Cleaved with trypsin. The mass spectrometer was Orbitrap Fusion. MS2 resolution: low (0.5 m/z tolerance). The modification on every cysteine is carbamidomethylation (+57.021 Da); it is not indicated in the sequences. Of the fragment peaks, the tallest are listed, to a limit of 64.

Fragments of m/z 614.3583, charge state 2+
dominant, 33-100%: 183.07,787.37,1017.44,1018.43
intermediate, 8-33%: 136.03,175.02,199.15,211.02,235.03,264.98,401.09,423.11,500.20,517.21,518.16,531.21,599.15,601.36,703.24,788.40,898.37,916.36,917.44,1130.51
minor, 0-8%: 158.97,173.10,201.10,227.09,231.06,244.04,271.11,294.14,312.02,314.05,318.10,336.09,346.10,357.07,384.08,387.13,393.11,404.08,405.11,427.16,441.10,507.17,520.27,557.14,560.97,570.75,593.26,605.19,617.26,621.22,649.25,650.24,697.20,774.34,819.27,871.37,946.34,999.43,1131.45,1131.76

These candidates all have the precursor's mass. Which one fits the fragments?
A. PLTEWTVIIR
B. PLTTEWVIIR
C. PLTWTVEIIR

Best fit: A

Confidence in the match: 99%
Fragment assignments: immonium W 158.97 | y1 175.02 | a2 183.07 | b2 211.02 | y2-NH3 271.11 | b3-H2O 294.14 | b3 312.02 | y3-NH3 384.08 | y3 401.09 | b4-H2O 423.11 | b4 441.10 | y4 500.20 | y5 601.36 | prec-H2O 2+ 605.19 | y6 787.37 | y6 iso1 788.40 | y7-H2O 898.37 | y7 916.36 | y7 iso1 917.44 | y8-H2O 999.43 | y8 1017.44 | y8 iso1 1018.43 | y9 1130.51 | y9 iso1 1131.45